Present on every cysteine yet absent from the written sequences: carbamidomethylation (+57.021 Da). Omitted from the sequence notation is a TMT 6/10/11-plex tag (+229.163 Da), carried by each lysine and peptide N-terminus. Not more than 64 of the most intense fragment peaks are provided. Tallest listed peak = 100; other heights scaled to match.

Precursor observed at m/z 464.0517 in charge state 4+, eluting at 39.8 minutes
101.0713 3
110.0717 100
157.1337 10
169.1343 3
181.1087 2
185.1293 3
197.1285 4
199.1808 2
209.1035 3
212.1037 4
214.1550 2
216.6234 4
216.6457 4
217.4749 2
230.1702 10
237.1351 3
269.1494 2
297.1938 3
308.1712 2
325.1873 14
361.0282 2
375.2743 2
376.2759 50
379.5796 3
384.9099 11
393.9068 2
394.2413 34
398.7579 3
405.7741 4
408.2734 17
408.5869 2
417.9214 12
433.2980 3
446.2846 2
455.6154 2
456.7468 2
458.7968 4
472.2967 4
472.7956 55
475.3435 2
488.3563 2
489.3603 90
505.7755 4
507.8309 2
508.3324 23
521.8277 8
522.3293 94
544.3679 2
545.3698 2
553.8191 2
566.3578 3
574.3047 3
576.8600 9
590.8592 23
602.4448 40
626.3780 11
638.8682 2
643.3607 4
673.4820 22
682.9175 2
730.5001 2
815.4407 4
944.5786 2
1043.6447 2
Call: LKDEVHAILK
Match confidence: firm, 99%
Modified residues: only the fixed ones
Calculated mass: 1852.1755 Da
Cleavages seen: 7 of 9
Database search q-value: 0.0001
Ions assigned:
ion	m/z
y1	376.2759
y2	489.3603
y3	602.4448
y4	673.4820
y5++	405.7741
b3++	408.2734
b4	944.5786
b4++	472.7956
b5	1043.6447
b5++	522.3293
b6++	590.8592
b6+++	394.2413
b7++	626.3780
b7+++	417.9214
b8++	682.9175
b8+++	455.6154
int. AI-CO	157.1337
int. HA-CO	181.1087
int. AI	185.1293
int. HA	209.1035
int. VH	237.1351
int. VHA	308.1712
imm. H	110.0717
tag ion	230.1702

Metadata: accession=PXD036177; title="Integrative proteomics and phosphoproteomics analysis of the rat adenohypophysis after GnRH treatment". The biological material was derived from Rattus norvegicus. Experimental condition: material: adenohypophysis; multiplexed conditions: negative control and GnRH (gonadorelin) treated. The proteins were cleaved with trypsin. The spectra come from Q Exactive HF, and fragmentation was by HCD.